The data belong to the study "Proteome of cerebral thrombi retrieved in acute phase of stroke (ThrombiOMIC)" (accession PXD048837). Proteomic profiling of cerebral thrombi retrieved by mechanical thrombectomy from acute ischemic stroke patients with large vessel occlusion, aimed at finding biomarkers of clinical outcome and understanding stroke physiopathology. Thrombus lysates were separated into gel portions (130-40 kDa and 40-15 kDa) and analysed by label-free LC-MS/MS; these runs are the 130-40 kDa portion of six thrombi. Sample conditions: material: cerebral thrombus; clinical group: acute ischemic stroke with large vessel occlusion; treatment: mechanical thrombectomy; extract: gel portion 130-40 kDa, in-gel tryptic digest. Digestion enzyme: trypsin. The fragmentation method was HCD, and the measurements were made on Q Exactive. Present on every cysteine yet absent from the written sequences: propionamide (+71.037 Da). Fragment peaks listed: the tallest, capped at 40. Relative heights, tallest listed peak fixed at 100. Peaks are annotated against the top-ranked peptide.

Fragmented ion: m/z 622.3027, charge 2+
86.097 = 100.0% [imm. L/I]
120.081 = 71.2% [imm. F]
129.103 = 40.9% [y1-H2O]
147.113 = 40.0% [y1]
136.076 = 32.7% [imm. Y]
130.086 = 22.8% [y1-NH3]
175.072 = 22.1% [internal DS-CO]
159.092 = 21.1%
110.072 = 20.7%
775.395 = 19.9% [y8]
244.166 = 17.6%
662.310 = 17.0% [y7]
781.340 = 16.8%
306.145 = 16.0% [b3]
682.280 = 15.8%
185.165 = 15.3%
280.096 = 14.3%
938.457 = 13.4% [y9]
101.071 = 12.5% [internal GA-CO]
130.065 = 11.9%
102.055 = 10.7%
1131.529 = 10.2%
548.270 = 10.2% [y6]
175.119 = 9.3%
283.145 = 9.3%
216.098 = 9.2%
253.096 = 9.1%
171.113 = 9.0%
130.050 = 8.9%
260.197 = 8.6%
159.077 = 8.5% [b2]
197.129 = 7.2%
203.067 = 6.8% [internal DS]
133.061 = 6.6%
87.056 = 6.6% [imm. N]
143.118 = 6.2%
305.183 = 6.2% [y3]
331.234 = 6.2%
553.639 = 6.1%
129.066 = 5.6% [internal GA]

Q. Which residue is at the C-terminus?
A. K, that is, lysine.

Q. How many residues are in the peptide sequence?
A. Residues: 12.

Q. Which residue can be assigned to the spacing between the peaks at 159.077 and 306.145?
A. The gap is 147.068, which matches phenylalanine (F), residue mass 147.068.

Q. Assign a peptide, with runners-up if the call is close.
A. TGFYLNGADSAK
Match probability: 0.99